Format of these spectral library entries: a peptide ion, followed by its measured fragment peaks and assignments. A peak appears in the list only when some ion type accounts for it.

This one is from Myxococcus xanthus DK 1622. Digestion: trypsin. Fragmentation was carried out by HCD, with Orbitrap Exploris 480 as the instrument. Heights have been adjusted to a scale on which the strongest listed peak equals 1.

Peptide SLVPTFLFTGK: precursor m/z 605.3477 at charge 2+
298.178 <0.013> internal VPT / 300.192 <0.098> b3 / 305.181 <0.056> y3 / 328.166 <0.036> internal PTF-H2O / 346.176 <0.043> internal PTF
434.241 <0.014> y4-H2O / 446.751 <0.019> y8-H2O²⁺ / 452.249 <0.088> y4 / 455.755 <0.460> y8²⁺ / 459.260 <0.059> internal PTFL
496.286 <0.018> y9-H2O²⁺ / 505.292 <0.039> y9²⁺ / 565.340 <0.075> y5 / 712.404 <0.145> y6 / 813.447 <0.166> y7
892.494 <0.064> y8-H2O / 910.503 <1.000> y8 / 1009.568 <0.089> y9
Reliability: 99%

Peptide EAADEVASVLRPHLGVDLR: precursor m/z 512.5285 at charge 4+
288.203 <0.772> y2 / 316.115 <0.138> internal ADE / 344.146 <0.110> internal DEV / 369.141 <0.086> b4-H2O / 478.284 <0.213> y13³⁺
559.321 <0.148> y5 / 588.354 <0.238> y10²⁺ / 592.663 <0.091> y16³⁺ / 637.891 <0.192> y11²⁺ / 681.405 <0.690> y12²⁺
716.923 <1.000> y13²⁺ / 766.459 <0.253> y14²⁺ / 888.490 <0.106> y16²⁺ / 906.517 <0.081> y8 / 928.490 <0.096> b18-NH3²⁺
Reliability: 99%

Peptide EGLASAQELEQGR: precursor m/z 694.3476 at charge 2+
282.146 <0.238> b3-H2O / 300.156 <0.421> b3 / 353.184 <0.159> b4-H2O / 360.197 <0.207> y3 / 440.217 <0.129> b5-H2O
489.241 <0.281> y4 / 602.327 <0.295> y5 / 731.369 <0.373> y6 / 859.429 <0.581> y7 / 930.470 <0.498> y8
1017.497 <1.000> y9 / 1088.534 <0.596> y10
Reliability: 99%